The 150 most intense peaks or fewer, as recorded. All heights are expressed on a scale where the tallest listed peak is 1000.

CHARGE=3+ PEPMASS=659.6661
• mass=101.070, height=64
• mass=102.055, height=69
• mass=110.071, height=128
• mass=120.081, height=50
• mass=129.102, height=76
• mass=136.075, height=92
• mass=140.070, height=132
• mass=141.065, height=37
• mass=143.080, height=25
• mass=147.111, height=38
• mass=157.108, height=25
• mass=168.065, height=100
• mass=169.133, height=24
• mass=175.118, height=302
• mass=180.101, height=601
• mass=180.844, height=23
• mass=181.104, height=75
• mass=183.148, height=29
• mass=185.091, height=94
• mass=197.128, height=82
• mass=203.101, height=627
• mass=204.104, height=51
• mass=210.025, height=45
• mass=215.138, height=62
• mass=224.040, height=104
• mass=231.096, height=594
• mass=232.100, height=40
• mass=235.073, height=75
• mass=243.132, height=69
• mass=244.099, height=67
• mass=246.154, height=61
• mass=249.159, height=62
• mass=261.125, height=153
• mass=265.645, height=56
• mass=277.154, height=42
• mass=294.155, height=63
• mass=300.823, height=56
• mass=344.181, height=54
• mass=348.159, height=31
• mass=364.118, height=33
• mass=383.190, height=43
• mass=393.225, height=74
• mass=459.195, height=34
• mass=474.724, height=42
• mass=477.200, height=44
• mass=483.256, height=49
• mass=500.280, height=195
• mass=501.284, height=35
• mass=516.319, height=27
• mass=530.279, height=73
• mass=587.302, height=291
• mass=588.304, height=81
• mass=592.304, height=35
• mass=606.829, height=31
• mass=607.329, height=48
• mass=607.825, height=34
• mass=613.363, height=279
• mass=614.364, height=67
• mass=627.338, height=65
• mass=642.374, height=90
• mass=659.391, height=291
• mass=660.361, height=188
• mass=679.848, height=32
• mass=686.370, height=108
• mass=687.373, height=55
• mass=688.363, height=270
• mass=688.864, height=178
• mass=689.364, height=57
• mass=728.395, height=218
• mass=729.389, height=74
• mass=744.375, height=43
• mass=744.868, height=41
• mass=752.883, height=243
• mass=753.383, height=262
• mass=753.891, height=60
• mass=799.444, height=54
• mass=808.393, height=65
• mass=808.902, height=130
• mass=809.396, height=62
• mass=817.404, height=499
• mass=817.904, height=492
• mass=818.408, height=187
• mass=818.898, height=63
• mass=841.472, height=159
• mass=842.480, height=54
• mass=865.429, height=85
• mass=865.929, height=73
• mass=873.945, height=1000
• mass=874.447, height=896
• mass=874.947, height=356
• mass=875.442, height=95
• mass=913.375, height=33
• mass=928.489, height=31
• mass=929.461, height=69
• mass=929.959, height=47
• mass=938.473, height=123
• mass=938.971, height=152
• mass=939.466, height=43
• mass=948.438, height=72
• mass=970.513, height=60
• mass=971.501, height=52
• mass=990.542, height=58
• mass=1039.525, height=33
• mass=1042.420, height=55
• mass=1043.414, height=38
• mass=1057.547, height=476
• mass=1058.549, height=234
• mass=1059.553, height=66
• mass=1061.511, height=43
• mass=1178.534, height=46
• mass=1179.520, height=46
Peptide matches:
1) TELEEYRQELVGHFAR - confident, 99%
Mods: none
Chemical formula: C87H133N25O28
Monoisotopic mass: 1975.9752 Da
Error: +0.6 ppm
Backbone bonds with an ion: 14 of 15
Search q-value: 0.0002
Labelled peaks:
m/z 873.945: y14^2
m/z 874.447: y14^2+i
m/z 203.101: a2
m/z 231.096: b2
m/z 817.404: y13^2
m/z 817.904: y13^2+i
m/z 874.947: y14^2+2i
m/z 175.118: y1
m/z 587.302: y5
m/z 688.363: y11^2
m/z 753.383: y12^2+i
m/z 752.883: y12^2
m/z 818.408: y13^2+2i
m/z 688.864: y11^2+i
m/z 938.971: y15^2+i
m/z 110.071: H immonium
m/z 938.473: y15^2
m/z 686.370: y6
m/z 875.442: y14^2+3i
m/z 136.075: Y immonium
m/z 865.429: y14-NH3^2
m/z 588.304: y5+i
m/z 393.225: y3
m/z 865.929: y14-NH3^2+i
m/z 530.279: y4
m/z 929.461: y15-H2O^2
m/z 102.055: E immonium
m/z 243.132: internal-EL
m/z 808.393: y13-H2O^2
m/z 101.070: Q immonium
m/z 294.155: y5^2
m/z 215.138: internal-EL-CO
m/z 246.154: y2
m/z 753.891: y12^2+2i
m/z 689.364: y11^2+2i
m/z 265.645: y4^2
m/z 687.373: y6+i
m/z 344.181: b3
m/z 799.444: y7
m/z 204.104: a2+i
m/z 120.081: F immonium
m/z 929.959: y15-H2O^2+i
m/z 1178.534: b9
m/z 744.375: y12-NH3^2
m/z 939.466: y15^2+2i
m/z 232.100: b2+i
m/z 1039.525: y9-NH3
m/z 679.848: y11-NH3^2
m/z 928.489: y8
m/z 606.829: y10^2
m/z 157.108: y1-H2O
Probably mixed in: IM[+15.9949]SEIDIPLDR, 2+, precursor 659.34. Ions: b2 261.125, b3 348.159, b4 477.200, y4 500.280, y5 613.363, y6 728.395, y7 841.472, y8 970.513, y9 1057.547

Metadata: Enzyme used for proteolysis: trypsin. The instrument in this experiment was Q Exactive HF.